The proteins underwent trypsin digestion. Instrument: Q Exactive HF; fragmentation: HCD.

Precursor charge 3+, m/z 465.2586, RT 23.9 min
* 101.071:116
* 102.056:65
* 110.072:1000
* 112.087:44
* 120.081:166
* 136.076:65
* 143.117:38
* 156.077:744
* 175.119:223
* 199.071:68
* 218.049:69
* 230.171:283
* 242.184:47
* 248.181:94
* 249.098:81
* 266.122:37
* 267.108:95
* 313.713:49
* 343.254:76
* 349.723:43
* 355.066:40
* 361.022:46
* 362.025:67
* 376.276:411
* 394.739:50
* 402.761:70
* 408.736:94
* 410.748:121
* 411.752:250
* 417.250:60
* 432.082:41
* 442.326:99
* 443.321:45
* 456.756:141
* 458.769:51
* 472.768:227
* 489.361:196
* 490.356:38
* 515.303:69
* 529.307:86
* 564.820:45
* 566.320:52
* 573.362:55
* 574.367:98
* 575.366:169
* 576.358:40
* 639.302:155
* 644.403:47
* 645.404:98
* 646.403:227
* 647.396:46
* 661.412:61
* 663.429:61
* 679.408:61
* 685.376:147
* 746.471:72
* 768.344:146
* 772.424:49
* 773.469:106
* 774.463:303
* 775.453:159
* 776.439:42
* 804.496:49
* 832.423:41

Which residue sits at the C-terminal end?
Residue: lysine (K).

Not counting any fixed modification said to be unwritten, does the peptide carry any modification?
Yep: a TMT 6/10/11-plex tag on the N-terminus and a TMT 6/10/11-plex tag on K7.

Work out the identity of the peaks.
102.056: immonium E, 110.072: immonium H, 136.076: immonium Y, 230.171: cleaved tag, 313.713: y3^2+, 376.276: y1, 489.361: y2, 639.302: b3, 768.344: b4

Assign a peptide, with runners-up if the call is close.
{"(tmt)-MYDEHIK(tmt)": "strong, 95%"}

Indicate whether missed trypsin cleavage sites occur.
Missed sites: 0.